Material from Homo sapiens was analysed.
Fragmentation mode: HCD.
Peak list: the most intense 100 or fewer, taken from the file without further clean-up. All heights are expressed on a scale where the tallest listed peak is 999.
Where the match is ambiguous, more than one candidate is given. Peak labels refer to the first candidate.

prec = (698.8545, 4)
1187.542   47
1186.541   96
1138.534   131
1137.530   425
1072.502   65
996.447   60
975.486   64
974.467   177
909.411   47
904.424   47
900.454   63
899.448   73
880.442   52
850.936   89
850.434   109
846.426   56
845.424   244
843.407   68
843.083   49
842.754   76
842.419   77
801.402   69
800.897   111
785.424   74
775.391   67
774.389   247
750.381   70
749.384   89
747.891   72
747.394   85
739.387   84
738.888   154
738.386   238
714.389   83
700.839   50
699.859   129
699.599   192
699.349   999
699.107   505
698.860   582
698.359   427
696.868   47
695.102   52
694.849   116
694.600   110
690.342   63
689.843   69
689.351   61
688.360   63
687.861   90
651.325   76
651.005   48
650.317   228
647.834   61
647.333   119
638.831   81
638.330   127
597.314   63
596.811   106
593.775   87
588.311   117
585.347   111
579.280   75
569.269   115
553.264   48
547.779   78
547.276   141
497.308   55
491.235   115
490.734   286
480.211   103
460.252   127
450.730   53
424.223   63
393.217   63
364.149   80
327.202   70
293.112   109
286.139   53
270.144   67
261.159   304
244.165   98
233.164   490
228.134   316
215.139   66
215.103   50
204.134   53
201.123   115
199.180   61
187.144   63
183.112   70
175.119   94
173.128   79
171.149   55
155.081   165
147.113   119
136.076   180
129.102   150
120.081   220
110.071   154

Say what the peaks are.
y1 +K = 147.11 | y2 +P = 244.17 | y5 +NAR = 585.35 | y6 +E = 714.39 | y7 +A = 785.42 | y7++ = 393.22 | y8++ +D = 450.73 | y10 +GD = 1072.50 | y11 +N = 1186.54 | y11++ = 593.78 | y12++ +I = 650.32 | y13++ +T = 700.84 | y15++ +TV = 800.90 | y16++ +V = 850.43 | y23+++ = 842.42 | b2 +PG = 155.08 | b8 = 843.41 | b9++ +H = 490.73 | b10++ +I = 547.28 | b11++ +V = 596.81 | b12++ +T = 647.33 | b13++ +V = 696.87 | b14++ +T = 747.39 | y1-H2O = 129.10 | b12-H2O++ = 638.33 | b13-H2O++ = 687.86 | b14-H2O++ = 738.39 | precursor-NH3++++ = 694.60 | precursor++++ = 698.86 | immonium H = 110.07 | b9++ isotope = 491.24 | b10++ isotope = 547.78 | b11++ isotope = 597.31 | b12-H2O++ isotope = 638.83 | b12++ isotope = 647.83 | b13-H2O++ isotope = 688.36 | precursor-NH3++++ isotope = 694.85 | precursor-NH3++++ 2nd isotope = 695.10 | precursor++++ isotope = 699.11 | b14-H2O++ isotope = 738.89 | b14-H2O++ 2nd isotope = 739.39 | b14++ isotope = 747.89 | y15++ isotope = 801.40 | y23+++ isotope = 842.75 | y23+++ 2nd isotope = 843.08 | y16++ isotope = 850.94 | y11 isotope = 1187.54

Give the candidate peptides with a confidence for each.
1) PGLSNC[Carbamidomethyl]TIHIVTVTINGDDAENARPK: very strong

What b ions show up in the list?
b2, b8, b9, b10, b11, b12, b13 and b14.

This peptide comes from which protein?
ADP-sugar pyrophosphatase (NUDT5, Q9UKK9), residues 134 to 159.

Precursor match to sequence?
From the calculated m/z, 698.8553, an error of -1.2 ppm follows.